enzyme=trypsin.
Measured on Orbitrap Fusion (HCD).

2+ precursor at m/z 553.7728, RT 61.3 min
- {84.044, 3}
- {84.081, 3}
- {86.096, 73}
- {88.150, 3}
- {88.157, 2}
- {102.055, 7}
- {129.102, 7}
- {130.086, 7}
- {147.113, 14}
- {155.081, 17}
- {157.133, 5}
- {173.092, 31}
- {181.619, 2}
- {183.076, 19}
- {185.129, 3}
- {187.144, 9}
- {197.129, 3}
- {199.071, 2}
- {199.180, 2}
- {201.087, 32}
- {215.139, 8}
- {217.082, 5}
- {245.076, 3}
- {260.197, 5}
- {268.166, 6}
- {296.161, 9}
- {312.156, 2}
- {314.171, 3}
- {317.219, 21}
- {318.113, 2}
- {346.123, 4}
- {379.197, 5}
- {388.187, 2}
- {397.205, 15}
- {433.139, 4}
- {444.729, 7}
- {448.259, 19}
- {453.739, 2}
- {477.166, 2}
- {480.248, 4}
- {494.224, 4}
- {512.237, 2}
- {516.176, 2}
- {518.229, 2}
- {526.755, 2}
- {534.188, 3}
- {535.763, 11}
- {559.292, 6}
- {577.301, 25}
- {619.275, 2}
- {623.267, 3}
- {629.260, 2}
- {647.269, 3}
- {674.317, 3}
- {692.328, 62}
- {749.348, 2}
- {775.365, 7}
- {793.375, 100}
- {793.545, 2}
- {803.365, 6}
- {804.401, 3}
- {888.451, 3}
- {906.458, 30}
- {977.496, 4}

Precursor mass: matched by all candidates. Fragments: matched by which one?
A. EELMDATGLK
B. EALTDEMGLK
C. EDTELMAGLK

Candidate B. Count of matched b and y ions: 4 for A, 11 for B and 6 for C.

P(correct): 99%
Peak identities:
147.113,y1
260.197,y2
317.219,y3
448.259,y4
577.301,y5
692.328,y6
793.375,y7
906.458,y8
977.496,y9
201.087,b2
314.171,b3
129.102,y1-18
130.086,y1-17
559.292,y5-18
674.317,y6-18
775.365,y7-18
388.187,y7-18(2+)
888.451,y8-18
444.729,y8-18(2+)
480.248,y9-18(2+)
183.076,b2-18
296.161,b3-18
397.205,b4-18
512.237,b5-18
102.055,a1
173.092,a2
157.133,internal AL-28
185.129,internal AL
187.144,internal LT-28
197.129,internal LT-18
199.071,internal TD-18
215.139,internal LT
217.082,internal TD
245.076,internal DE
318.113,internal EMG
346.123,internal TDE
433.139,internal DEMG
477.166,internal TDEM
84.044,immonium E-18
84.081,immonium K-17
86.096,immonium L/I